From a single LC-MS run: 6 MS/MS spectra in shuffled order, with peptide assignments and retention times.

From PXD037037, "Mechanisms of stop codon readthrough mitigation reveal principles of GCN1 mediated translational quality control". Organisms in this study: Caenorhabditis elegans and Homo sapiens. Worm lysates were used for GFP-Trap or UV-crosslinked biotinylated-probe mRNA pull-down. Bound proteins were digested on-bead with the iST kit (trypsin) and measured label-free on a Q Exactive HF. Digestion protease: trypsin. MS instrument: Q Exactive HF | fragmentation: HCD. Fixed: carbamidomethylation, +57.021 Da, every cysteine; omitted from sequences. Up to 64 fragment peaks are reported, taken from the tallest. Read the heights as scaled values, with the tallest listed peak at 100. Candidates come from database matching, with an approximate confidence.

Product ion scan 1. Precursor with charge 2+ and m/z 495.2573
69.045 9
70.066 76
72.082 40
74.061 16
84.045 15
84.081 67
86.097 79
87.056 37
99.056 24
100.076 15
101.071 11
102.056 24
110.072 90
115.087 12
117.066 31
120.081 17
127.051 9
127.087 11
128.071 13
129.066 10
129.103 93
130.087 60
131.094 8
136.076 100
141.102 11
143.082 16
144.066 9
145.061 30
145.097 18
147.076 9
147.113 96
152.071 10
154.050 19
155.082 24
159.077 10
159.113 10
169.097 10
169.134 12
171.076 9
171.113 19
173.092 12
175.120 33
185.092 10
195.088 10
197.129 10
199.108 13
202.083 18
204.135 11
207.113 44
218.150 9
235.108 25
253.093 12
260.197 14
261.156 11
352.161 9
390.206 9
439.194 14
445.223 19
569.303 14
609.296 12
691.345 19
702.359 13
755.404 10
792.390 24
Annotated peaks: [(147.11, "y1+ +K"), (218.15, "y2+ +A"), (569.30, "y5+ +HDV"), (755.40, "y7+ +SV"), (235.11, "b2+ +YA"), (129.10, "y1-H2O+"), (130.09, "y1-NH3+"), (207.11, "a2+"), (352.16, "internal VHD"), (439.19, "internal SVHD"), (72.08, "imm V"), (84.08, "imm K-NH3"), (110.07, "imm H"), (136.08, "imm Y")]
Candidates, best first:
1) YASVHDVAK (prob. 0.95)
Retention time: 23.4 min

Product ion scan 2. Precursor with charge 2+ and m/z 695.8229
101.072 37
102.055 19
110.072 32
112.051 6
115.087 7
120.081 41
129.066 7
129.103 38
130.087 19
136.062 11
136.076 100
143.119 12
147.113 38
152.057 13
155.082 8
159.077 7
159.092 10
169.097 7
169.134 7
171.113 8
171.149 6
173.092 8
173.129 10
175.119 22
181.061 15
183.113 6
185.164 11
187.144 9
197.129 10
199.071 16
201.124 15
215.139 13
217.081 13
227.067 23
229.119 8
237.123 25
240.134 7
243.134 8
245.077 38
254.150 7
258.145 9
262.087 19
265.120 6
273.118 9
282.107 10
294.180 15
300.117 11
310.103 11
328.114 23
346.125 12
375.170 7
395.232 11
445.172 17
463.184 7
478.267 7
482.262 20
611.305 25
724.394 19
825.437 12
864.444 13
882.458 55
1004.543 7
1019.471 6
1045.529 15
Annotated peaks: [(147.11, "y1+ +K"), (294.18, "y2+ +F"), (395.23, "y3+ +T"), (482.26, "y4+ +S"), (611.31, "y5+ +E"), (724.39, "y6+ +I"), (825.44, "y7+ +T"), (882.46, "y8+ +G"), (1045.53, "y9+ +Y"), (245.08, "b2+ +ED"), (346.13, "b3+ +T"), (129.10, "y1-H2O+"), (130.09, "y1-NH3+"), (864.44, "y8-H2O+"), (227.07, "b2-H2O+"), (328.11, "b3-H2O+"), (102.06, "a1+"), (217.08, "a2+"), (159.08, "internal GT"), (187.14, "internal TI-CO"), (197.13, "internal TI-H2O"), (215.14, "internal TI"), (237.12, "internal TY-CO"), (243.13, "internal IE"), (265.12, "internal TY"), (120.08, "imm F"), (136.08, "imm Y")]
Candidates, best first:
1) EDTYGTIESTFK (prob. 0.99)
Retention time: 94.2 min

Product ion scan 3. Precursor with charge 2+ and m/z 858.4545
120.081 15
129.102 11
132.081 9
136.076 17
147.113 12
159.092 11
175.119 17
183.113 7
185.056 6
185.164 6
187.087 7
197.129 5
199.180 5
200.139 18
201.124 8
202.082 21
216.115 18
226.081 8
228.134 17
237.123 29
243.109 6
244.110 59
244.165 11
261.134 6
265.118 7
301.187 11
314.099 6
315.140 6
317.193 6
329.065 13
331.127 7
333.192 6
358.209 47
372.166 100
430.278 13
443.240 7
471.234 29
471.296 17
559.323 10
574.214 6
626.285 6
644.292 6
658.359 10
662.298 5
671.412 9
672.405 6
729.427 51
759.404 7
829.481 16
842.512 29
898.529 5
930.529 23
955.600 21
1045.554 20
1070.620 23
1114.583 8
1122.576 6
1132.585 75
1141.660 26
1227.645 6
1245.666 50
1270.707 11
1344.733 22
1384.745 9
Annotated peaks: [(147.11, "y1+ +K"), (244.17, "y2+ +P"), (301.19, "y3+ +G"), (358.21, "y4+ +G"), (471.30, "y5+ +I"), (671.41, "y7+ +SL"), (829.48, "y9+ +GT"), (930.53, "y10+ +T"), (1045.55, "y11+ +D"), (1132.59, "y12+ +S"), (1245.67, "y13+ +I"), (1344.73, "y14+ +V"), (244.11, "b2+ +GW"), (372.17, "b3+ +Q"), (471.23, "b4+ +V"), (129.10, "y1-H2O+"), (1114.58, "y12-H2O+"), (1227.65, "y13-H2O+"), (216.12, "a2+"), (443.24, "a4+"), (183.11, "internal IS-H2O"), (200.14, "internal QV-CO"), (201.12, "internal IS"), (228.13, "internal QV"), (159.09, "imm W")]
Candidates, best first:
1) GWQVISDTGTSLIGGPK (prob. 0.99)
Retention time: 134.6 min

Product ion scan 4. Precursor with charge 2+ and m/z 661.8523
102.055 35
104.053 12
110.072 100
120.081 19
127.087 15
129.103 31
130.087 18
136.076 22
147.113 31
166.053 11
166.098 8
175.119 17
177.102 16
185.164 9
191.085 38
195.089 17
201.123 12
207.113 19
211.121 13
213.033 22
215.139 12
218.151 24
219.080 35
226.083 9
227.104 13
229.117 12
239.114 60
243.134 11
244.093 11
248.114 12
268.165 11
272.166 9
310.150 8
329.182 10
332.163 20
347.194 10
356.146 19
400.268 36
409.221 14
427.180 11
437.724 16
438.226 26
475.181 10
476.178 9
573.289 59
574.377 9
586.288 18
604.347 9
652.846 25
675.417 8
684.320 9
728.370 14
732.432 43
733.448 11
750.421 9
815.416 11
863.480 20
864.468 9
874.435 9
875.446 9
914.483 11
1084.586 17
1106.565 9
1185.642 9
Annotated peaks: [(147.11, "y1+ +K"), (218.15, "y2+ +A"), (347.19, "y3+ +E"), (573.29, "y5+ +PE"), (815.42, "y7+ +LE"), (914.48, "y8+ +V"), (1084.59, "y10+ +AV"), (1185.64, "y11+ +T"), (239.11, "b2+ +HT"), (310.15, "b3+ +A"), (409.22, "b4+ +V"), (750.42, "b7+ +VLE"), (129.10, "y1-H2O+"), (130.09, "y1-NH3+"), (201.12, "y2-NH3+"), (329.18, "y3-H2O+"), (684.32, "y6-H2O+"), (211.12, "a2+"), (652.85, "precursor-H2O++"), (356.15, "internal EPE"), (427.18, "internal PEEA"), (102.06, "imm E"), (110.07, "imm H")]
Candidates, best first:
1) HTAVVLEPEEAK (prob. 0.99)
Retention time: 48.7 min

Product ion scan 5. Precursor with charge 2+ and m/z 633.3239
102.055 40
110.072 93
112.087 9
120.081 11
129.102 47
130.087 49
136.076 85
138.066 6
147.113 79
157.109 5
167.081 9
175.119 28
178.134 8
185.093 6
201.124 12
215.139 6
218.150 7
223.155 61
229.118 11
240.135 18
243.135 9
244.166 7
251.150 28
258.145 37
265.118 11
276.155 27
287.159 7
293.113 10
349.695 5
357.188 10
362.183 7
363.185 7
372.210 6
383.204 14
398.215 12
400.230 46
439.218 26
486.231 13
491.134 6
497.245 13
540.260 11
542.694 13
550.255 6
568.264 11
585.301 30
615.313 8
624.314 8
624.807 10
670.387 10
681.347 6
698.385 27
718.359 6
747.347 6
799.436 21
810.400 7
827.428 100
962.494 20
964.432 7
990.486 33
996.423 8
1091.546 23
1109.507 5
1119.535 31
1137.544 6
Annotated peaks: [(147.11, "y1+ +K"), (276.16, "y2+ +E"), (439.22, "y3+ +Y"), (568.26, "y4+ +E"), (681.35, "y5+ +L"), (357.19, "b3+ +RAE"), (486.23, "b4+ +E"), (585.30, "b5+ +V"), (698.39, "b6+ +L"), (349.70, "b6++"), (827.43, "b7+ +E"), (990.49, "b8+ +Y"), (1119.54, "b9+ +E"), (129.10, "y1-H2O+"), (130.09, "y1-NH3+"), (258.15, "y2-H2O+"), (550.26, "y4-H2O+"), (810.40, "b7-NH3+"), (670.39, "a6+"), (799.44, "a7+"), (962.49, "a8+"), (624.31, "precursor-H2O++"), (624.81, "precursor-NH3++"), (201.12, "internal EV-CO"), (215.14, "internal LE-CO"), (229.12, "internal EV"), (243.14, "internal LE"), (265.12, "internal EY-CO"), (293.11, "internal EY"), (102.06, "imm E"), (112.09, "imm R-NH3"), (136.08, "imm Y")]
Candidates, best first:
1) RAEEVLEYEK (prob. 0.99)
Retention time: 43.2 min

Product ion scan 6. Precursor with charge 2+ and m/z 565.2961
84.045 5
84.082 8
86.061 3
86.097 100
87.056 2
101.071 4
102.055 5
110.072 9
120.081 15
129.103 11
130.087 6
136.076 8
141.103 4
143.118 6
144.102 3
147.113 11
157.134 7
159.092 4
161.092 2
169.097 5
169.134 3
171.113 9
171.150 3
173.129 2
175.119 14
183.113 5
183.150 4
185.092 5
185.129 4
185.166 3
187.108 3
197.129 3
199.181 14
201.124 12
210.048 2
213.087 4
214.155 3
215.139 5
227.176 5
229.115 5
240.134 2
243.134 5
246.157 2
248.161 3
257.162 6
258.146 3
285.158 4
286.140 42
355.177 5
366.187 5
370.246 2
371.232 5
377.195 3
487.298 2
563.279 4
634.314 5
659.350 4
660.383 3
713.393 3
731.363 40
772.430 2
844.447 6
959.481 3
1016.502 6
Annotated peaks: [(175.12, "y1+ +R"), (246.16, "y2+ +A"), (377.20, "y3+ +M"), (563.28, "y4+ +W"), (634.31, "y5+ +A"), (731.36, "y6+ +P"), (366.19, "y6++"), (844.45, "y7+ +L"), (959.48, "y8+ +D"), (1016.50, "y9+ +G"), (171.11, "b2+ +LG"), (286.14, "b3+ +D"), (143.12, "a2+"), (258.15, "a3+"), (141.10, "internal PA-CO"), (169.10, "internal PA"), (355.18, "internal PAW"), (86.10, "imm L/I"), (159.09, "imm W")]
Candidates, best first:
1) LGDLPAWMAR (prob. 0.99)
Retention time: 124.8 min